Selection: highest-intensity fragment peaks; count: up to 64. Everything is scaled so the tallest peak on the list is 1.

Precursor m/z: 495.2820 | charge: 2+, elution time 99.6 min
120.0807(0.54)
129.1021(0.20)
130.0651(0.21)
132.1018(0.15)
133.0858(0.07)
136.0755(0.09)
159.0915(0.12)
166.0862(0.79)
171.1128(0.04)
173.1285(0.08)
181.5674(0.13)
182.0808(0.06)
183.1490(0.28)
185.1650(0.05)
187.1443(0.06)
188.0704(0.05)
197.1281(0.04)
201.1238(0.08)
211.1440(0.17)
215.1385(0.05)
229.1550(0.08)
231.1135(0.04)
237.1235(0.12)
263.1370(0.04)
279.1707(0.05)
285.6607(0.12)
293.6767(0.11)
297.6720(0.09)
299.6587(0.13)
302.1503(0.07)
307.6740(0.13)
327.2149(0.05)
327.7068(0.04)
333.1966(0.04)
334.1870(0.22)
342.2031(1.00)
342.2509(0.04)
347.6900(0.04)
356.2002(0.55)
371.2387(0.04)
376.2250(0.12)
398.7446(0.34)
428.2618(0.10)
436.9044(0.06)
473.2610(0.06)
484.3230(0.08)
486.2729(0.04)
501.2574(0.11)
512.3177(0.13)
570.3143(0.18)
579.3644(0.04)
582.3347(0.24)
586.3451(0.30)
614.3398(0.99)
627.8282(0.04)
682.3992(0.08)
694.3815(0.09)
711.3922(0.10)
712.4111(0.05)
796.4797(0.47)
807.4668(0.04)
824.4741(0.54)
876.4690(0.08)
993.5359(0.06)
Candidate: LGRTWPLF
Chance of being right: 0.99
Molecular formula: C49H72N12O10
Monoisotopic mass: 988.5494 Da
Precursor mass error: +0.0 ppm
Intensity explained: 53%
Bond coverage: 7 of 7
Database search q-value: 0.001
Source protein: DCN1-like protein 5 (DCUN1D5, Q9BTE7)
Protein's organism: Homo sapiens
Neutral mass: 988.549 Da
Order not fixed by the main ion series: none
Fragment assignments: 614.34: b5 | 166.09: y1 | 356.20: b6(2+) | 120.08: F immonium | 824.47: b7 | 796.48: a7 | 586.35: a5 | 183.15: internal-PL-CO | 211.14: internal-PL | 307.67: b5(2+) | 159.09: W immonium | 376.23: y3 | 501.26: internal-GRTW | 428.26: b4 | 711.39: b6 | 876.47: y7 | 279.17: y2 | 327.21: b3 | 171.11: b2 | 347.69: b6-NH3(2+) | 486.27: prec-H2O(2+)

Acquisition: The sample is from Homo sapiens. enzyme=chymotrypsin. Measured on Orbitrap Eclipse (HCD).